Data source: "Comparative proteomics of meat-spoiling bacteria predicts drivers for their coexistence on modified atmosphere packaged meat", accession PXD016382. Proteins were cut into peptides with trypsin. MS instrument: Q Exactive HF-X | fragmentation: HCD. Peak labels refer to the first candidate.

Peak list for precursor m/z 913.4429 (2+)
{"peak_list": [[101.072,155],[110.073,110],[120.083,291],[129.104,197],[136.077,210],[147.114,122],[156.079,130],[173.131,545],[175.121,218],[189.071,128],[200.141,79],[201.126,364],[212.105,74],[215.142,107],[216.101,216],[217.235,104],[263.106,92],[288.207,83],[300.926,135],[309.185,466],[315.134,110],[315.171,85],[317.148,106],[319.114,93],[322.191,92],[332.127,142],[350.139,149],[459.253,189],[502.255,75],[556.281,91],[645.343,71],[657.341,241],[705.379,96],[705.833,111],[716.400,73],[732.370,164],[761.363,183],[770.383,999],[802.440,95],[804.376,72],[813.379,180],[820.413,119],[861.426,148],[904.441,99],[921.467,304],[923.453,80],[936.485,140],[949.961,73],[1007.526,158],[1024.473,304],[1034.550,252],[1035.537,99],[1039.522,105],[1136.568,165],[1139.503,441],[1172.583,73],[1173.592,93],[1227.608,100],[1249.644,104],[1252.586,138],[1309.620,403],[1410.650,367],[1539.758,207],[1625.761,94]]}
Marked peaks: 175.12 y1+, 322.19 y2+, 459.25 y3+, 732.37 y5+, 1024.47 y7+, 1139.50 y8+, 1252.59 y9+, 1309.62 y10+, 1410.65 y11+, 705.83 y11++, 1625.76 y13+, 813.38 y13++, 201.13 b2+, 804.38 y13-H2O++, 556.28 b6-H2O+, 173.13 a2+, 904.44 p-H2O++, 317.15 int(SQT), 101.07 imm(Q), 110.07 imm(H), 120.08 imm(F), 136.08 imm(Y)
Best candidate: SISQTGIDYESWHFR (prob. 99%)
Chemical formula: C82H116N22O26
Precursor error: +15.4 ppm
Matched intensity: 42%
Neutral mass: 1824.871 Da
Order not shown by the fragments: S1-I2, S3-Q4, Y9-E10, S11-W12